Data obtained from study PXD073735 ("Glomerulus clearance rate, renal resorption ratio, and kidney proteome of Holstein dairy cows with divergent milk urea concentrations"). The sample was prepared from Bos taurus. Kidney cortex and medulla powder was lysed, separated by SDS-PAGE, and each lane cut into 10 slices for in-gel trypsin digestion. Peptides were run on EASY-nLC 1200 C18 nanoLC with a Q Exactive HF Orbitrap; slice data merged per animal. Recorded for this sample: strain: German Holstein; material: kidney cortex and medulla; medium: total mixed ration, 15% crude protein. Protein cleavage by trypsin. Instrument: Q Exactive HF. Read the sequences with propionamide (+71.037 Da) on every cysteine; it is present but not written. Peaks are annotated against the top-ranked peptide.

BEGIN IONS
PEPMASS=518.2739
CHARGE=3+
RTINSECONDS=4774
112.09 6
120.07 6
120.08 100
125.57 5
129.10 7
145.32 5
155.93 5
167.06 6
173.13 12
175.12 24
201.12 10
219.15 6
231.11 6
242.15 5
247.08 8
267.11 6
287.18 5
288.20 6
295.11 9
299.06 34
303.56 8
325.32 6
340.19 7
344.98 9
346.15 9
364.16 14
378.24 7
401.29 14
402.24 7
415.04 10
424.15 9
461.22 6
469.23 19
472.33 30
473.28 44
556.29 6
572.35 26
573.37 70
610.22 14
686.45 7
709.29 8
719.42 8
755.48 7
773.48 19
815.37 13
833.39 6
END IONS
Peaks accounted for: y1 +R (175.12), y2 +L (288.20), y3 +I (401.29), y4 +A (472.33), y5 +T (573.37), y6 +L (686.45), y7 +S (773.48), b2 +M[+15.9949]F (295.11), b3 +E (424.15), b5 +GE (610.22), b6 +V (709.29), y7-H2O (755.48), y7-H2O^2+ (378.24), b2-CH4SO (231.11), a2 (267.11), internal-SL-CO (173.13), internal-SL (201.12), R-NH3 immonium (112.09), F immonium (120.08)
Assignment: M[+15.9949]FEGEVASLTAILR (99%)
Mods: oxidation on M1; Theoretical neutral mass: 1551.7967 Da; Error: +2.1 ppm; Explained intensity: 56%; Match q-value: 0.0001; Taxon: Bos taurus; Observed mass: 1551.800 Da; Order not shown by the fragments: M1-F2, G4-E5